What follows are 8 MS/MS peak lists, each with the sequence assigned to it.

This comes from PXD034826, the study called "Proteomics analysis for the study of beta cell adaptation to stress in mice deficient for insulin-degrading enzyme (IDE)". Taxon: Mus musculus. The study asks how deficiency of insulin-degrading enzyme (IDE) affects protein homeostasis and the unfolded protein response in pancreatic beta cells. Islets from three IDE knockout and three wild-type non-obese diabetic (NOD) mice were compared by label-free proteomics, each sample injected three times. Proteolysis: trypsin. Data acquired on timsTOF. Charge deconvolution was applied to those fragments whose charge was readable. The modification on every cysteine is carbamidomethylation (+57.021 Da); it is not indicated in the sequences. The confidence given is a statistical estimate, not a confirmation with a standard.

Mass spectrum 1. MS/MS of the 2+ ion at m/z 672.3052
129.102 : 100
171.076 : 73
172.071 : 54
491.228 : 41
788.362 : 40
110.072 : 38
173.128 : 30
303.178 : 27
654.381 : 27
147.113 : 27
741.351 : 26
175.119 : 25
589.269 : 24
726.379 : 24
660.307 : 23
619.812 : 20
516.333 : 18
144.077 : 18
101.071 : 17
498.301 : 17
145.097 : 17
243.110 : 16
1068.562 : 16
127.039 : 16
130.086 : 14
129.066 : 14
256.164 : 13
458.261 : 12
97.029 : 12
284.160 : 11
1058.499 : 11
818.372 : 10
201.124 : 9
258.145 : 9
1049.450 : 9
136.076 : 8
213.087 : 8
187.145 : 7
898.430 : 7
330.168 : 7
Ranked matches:
  GAGGGQQPAEPSCK | 90%
Calculated monoisotopic mass: 1342.5936 Da
Intensity explained: 30%
Bonds covered: 5 of 13
Protein: Alpha-2A adrenergic receptor (Adra2a, Q01338)
Residues the ladder does not order: G1-A2, G5-Q7, P8-E10, P11-C13
Annotation:
101.071 a2
129.066 b2
129.102 y1-18
130.086 y1-17
147.113 y1
243.110 b4
491.228 y4
788.362 y7

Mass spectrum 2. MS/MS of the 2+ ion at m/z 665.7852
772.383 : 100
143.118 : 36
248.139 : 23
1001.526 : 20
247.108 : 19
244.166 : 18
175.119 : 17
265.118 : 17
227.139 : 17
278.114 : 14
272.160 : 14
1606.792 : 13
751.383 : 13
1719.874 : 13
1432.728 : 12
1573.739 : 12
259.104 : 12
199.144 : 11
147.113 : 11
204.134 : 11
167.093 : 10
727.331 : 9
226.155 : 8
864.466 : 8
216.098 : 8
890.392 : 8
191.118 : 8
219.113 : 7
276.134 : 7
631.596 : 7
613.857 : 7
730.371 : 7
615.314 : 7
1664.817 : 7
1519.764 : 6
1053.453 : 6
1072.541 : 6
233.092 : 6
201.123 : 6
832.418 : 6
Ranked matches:
  YNYYYNTDSK | 90%
Calculated monoisotopic mass: 1329.5513 Da
Intensity explained: 9%
Bonds covered: 4 of 9
Protein: Ras GTPase-activating-like protein IQGAP2 (Iqgap2, Q3UQ44)
Residues the ladder does not order: Y1-N2, Y5-S9
Annotation:
147.113 y1
278.114 b2
727.331 y6
890.392 y7
1053.453 y8

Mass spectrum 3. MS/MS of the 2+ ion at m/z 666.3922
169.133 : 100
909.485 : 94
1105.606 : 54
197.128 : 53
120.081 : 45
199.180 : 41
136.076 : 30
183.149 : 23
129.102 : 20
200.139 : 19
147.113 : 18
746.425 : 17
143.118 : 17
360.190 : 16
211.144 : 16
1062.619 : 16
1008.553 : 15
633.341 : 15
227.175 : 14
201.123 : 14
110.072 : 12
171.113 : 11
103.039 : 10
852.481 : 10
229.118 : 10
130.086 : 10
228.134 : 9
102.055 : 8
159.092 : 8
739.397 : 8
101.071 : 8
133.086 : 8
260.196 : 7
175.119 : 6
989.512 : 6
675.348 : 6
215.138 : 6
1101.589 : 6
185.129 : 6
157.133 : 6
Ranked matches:
  LLPVYLNCVLK | 99%
Calculated monoisotopic mass: 1330.7683 Da
Intensity explained: 44%
Bonds covered: 7 of 10
Protein: SEC24 homolog C, COPII coat complex component (Sec24c, G3X972)
Residues the ladder does not order: N7-V9
Annotation:
129.102 y1-18
130.086 y1-17
136.076 imm. Y
147.113 y1
199.180 a2
227.175 b2
260.196 y2
360.190 int(PVY)
633.341 y5
746.425 y6
909.485 y7
1008.553 y8
1105.606 y9

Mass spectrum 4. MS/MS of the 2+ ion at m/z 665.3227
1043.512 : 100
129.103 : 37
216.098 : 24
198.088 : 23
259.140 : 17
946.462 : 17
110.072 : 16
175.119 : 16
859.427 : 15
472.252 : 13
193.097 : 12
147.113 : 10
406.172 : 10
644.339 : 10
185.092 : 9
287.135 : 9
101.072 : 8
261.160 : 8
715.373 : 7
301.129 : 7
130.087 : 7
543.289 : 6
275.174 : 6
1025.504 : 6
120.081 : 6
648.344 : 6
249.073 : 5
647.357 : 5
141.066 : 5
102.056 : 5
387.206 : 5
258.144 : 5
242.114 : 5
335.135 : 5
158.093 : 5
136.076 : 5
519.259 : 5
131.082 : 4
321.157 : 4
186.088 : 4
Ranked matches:
  ASGAPSGSATAPAER | 99%
Calculated monoisotopic mass: 1328.6321 Da
Intensity explained: 63%
Bonds covered: 9 of 14
Residues the ladder does not order: A1-G3, G7-S8, P12-E14
Annotation:
102.056 imm. E
131.082 a2
141.066 b2-18
158.093 y1-17
175.119 y1
185.092 int(PS)
198.088 b3-18
216.098 b3
242.114 int(PSG)
259.140 a4
287.135 b4
472.252 y4
543.289 y5
644.339 y6
715.373 y7
859.427 y9
946.462 y10
1025.504 y11-18
1043.512 y11

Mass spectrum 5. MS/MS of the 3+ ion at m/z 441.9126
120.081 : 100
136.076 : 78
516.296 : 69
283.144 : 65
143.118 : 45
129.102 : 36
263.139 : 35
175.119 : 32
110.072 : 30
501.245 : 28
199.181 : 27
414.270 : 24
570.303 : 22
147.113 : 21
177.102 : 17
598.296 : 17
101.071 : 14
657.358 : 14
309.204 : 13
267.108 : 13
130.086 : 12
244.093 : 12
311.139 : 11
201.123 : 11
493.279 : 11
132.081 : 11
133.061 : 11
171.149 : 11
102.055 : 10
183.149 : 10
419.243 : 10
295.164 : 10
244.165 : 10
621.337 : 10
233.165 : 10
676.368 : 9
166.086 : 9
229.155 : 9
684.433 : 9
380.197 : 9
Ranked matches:
  IHYSPPLPMLR | 99%
Calculated monoisotopic mass: 1322.7169 Da
Intensity explained: 32%
Bonds covered: 5 of 10
Protein: Amine oxidase [flavin-containing] B (Maob, Q8BW75)
Residues the ladder does not order: I1-S4, P6-L7, M9-L10
Annotation:
110.072 imm. H
136.076 imm. Y
175.119 y1
419.243 y3
501.245 b4
516.296 y4
570.303 a5
598.296 b5

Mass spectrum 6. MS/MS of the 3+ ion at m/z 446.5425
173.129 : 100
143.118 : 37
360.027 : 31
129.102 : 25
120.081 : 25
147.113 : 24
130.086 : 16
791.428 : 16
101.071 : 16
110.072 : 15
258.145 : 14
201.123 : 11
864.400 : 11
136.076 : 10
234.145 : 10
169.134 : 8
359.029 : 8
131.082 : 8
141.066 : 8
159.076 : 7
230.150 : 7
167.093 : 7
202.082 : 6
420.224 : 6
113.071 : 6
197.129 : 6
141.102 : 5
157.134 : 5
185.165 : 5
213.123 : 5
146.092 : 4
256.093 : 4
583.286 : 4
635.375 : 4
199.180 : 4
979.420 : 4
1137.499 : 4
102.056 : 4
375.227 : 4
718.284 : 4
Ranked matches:
  LSASDAGVSGCWK | 90%
Calculated monoisotopic mass: 1336.6082 Da
Intensity explained: 39%
Bonds covered: 4 of 12
Protein: Htf9-c protein (Htf9-c, P70220)
Residues the ladder does not order: L1-S2, A3-S4, A6-W12
Annotation:
129.102 y1-18
130.086 y1-17
147.113 y1
173.129 a2
201.123 b2
864.400 y8
979.420 y9
1137.499 y11

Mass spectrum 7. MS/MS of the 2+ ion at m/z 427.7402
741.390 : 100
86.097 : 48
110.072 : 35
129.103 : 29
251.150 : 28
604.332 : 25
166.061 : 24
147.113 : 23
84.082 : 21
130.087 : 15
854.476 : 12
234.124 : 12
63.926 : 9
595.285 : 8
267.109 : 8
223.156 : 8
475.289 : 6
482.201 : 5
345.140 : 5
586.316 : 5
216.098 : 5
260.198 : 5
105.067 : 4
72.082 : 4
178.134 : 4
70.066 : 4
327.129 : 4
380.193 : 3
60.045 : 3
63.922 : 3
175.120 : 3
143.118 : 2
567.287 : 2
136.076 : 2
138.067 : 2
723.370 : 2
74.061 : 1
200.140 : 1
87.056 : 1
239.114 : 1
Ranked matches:
  IHETNLK | 99%
Calculated monoisotopic mass: 853.4658 Da
Intensity explained: 84%
Bonds covered: 5 of 6
Protein: Aconitate hydratase, mitochondrial (Aco2, Q99KI0)
Residues the ladder does not order: T4-N5
Annotation:
74.061 imm. T
84.082 imm. K-17
86.097 imm. L/I
87.056 imm. N
110.072 imm. H
129.103 y1-18
130.087 y1-17
147.113 y1
216.098 int(TN)
223.156 a2
239.114 int(HE-28)
251.150 b2
260.198 y2
267.109 int(HE)
327.129 int(ETN-18)
345.140 int(ETN)
380.193 b3
475.289 y4
482.201 int(HETN)
567.287 a5
586.316 y5-18
595.285 b5
604.332 y5
741.390 y6
854.476 precursor

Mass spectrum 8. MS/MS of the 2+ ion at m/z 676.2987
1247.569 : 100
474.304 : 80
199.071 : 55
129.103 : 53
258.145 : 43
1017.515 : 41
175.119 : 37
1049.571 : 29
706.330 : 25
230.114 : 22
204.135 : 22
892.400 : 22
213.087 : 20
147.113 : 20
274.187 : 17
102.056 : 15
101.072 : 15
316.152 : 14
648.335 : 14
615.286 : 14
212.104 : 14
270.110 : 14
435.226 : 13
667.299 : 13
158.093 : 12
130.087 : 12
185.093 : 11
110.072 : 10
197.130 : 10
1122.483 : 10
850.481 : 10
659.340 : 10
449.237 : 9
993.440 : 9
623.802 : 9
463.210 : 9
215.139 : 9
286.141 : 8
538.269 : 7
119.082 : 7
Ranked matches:
  QTETGEGSVCQR | 99%
Calculated monoisotopic mass: 1350.5834 Da
Intensity explained: 26%
Bonds covered: 6 of 11
Protein: MAP kinase-activating death domain protein (Madd, Q80U28)
Residues the ladder does not order: Q1-T2, G5-E6, G7-V9, C10-Q11
Annotation:
101.072 a1
102.056 imm. E
158.093 y1-17
175.119 y1
212.104 b2-18
213.087 b2-17
230.114 b2
463.210 y3
667.299 precursor-18^2+
706.330 y6
892.400 y8
993.440 y9
1122.483 y10